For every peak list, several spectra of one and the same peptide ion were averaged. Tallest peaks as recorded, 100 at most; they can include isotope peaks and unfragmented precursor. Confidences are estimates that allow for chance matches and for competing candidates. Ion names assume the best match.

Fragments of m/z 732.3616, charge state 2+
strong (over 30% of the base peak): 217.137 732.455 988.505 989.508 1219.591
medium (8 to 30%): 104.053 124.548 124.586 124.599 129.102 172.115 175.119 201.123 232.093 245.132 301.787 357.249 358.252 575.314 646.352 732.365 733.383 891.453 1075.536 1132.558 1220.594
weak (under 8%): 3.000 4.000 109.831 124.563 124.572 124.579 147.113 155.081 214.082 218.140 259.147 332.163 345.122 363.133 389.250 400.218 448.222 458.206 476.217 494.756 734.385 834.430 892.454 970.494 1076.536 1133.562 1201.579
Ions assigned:
175.119  y1
389.250  y3
575.314  y5
646.352  y6
834.430  y8
891.453  y9
988.505  y10
494.756  y10++
1075.536  y11
1132.558  y12
1219.591  y13
245.132  b2
332.163  b3
476.217  b5
970.494  y10-H2O
1201.579  y13-H2O
458.206  b5-H2O
217.137  a2
448.222  a5
732.365  precursor++
155.081  internal-PG
201.123  internal-LS
214.082  internal-SGS-H2O
232.093  internal-SGS
104.053  M immonium
218.140  a2 M+1
892.454  y9 M+1
989.508  y10 M+1
1076.536  y11 M+1
1133.562  y12 M+1
1220.594  y13 M+1
Top candidate: MLSGSPGTSAGELTR (0.99)
Modified residues: none
Elemental formula: C59H102N18O23S
Calculated monoisotopic mass: 1462.7086 Da
Backbone bonds with an ion: 10 of 14
Protein: HTH-type transcriptional regulator YgaV (ygaV, P77295)
Residues: 32-46
Protein's organism: Escherichia coli

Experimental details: Organism: Escherichia coli. Ions fragmented via HCD.